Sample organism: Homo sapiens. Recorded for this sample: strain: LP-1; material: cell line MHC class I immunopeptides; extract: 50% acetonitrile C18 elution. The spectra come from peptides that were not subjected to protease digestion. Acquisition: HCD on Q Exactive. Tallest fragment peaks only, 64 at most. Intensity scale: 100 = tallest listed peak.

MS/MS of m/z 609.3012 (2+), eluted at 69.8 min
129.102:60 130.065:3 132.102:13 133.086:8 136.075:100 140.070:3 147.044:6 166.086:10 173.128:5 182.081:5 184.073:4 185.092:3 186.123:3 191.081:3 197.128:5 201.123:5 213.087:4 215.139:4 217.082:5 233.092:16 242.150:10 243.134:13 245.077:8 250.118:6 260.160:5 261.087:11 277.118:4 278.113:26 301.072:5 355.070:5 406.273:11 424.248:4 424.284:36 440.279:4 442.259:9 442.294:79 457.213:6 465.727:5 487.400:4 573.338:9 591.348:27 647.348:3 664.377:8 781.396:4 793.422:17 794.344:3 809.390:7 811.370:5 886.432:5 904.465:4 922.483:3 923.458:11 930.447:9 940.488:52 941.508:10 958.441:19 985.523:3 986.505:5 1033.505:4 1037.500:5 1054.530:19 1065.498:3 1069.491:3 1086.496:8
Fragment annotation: 132.102 y1; 260.160 y2; 664.377 y5; 793.422 y6; 940.488 y7; 1054.530 y8; 278.113 b2; 811.370 b6; 958.441 b7; 1086.496 b8; 242.150 y2-H2O; 243.134 y2-NH3; 647.348 y5-NH3; 922.483 y7-H2O; 923.458 y7-NH3; 1037.500 y8-NH3; 261.087 b2-NH3; 794.344 b6-NH3; 250.118 a2; 930.447 a7; 277.118 int(FE); 136.075 immonium Y
Call: YNFERTFQL, secure, 99%
Elemental formula: C57H80N14O16
Monoisotopic mass: 1216.5877 Da
Precursor error: +0.1 ppm
Matched intensity: 46%
Source protein: Laminin subunit alpha-5 (LAMA5, O15230)